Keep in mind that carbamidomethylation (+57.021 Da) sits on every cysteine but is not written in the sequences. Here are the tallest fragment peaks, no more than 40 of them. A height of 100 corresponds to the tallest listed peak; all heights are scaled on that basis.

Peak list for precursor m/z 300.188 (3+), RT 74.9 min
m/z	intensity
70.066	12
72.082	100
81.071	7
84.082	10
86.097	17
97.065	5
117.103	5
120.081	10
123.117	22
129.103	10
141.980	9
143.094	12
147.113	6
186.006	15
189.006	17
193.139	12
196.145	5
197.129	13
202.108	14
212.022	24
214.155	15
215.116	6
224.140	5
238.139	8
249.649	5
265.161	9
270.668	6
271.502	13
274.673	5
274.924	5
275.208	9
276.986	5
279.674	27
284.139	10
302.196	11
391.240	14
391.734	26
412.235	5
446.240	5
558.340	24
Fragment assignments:
  147.11 y1 +K
  275.21 y2 +K
  558.34 y4 +PW
  279.67 y4^2
  129.10 y1-H2O
  391.73 y6-NH3^2
  284.14 int(PW)
  412.24 int(PWK)
  70.07 immonium P
  72.08 immonium V
  84.08 immonium K-NH3
  86.10 immonium L/I
Sequence: VQLPWKK (70%); else IVQPKWK (10%)
Observed mass: 897.542 Da

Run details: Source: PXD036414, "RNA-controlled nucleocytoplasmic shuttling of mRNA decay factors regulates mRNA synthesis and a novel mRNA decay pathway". Sample from Saccharomyces cerevisiae. FLAG-tagged Xrn1 interactome affinity purified from yeast, separated by SDS-PAGE, in-gel trypsin digestion, LC-MS/MS on Q Exactive. Experimental condition: treatment: anti-FLAG pull-down (bait Xrn1-FLAG); extract: SDS-PAGE in-gel tryptic digest. Proteolysis was carried out with trypsin. Instrument: Q Exactive, HCD.